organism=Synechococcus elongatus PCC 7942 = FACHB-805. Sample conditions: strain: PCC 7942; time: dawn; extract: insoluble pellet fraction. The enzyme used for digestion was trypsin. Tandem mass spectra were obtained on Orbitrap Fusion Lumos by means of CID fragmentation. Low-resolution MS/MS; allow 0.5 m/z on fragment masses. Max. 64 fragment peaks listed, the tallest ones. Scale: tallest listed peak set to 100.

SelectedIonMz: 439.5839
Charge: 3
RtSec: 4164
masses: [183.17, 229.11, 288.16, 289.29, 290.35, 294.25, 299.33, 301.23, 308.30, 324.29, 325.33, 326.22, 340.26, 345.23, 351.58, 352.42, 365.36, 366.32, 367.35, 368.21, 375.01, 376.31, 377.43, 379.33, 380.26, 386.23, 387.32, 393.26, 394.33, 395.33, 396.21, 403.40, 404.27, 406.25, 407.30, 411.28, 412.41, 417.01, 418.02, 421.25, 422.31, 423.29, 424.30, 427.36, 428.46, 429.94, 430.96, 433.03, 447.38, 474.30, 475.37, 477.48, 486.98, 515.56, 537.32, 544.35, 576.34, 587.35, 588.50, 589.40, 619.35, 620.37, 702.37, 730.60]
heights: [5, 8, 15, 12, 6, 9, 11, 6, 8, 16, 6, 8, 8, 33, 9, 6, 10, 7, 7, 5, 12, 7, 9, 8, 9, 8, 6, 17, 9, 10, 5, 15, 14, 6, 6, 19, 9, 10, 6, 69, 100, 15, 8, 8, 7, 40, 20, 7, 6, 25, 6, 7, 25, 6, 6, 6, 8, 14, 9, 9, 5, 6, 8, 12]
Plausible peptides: {"[TMT6plex]-GGVTADLEGLR": 0.99}
Mods: a TMT 6/10/11-plex tag on the N-terminus
Molecular formula: C53[13C]4H98N15[15N]O19
Mass error: +0.0 ppm
Explained intensity: 33%
Backbone bonds with an ion: 6 of 10
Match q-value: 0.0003
Protein match: Small ribosomal subunit protein bS1 (rpsA, O33698)
Position in protein: 128-138
Protein's organism: Synechococcus elongatus
Assignments:
288.16 y2 +LR
345.23 y3 +G
474.30 y4 +E
587.35 y5 +L
294.25 y5^2+
702.37 y6 +D
544.35 b4
308.30 b5^2+ +A
422.31 b7^2+ +DL
486.98 b8^2+ +E
326.22 b2-H2O
299.33 b5-H2O^2+
475.37 y4 13C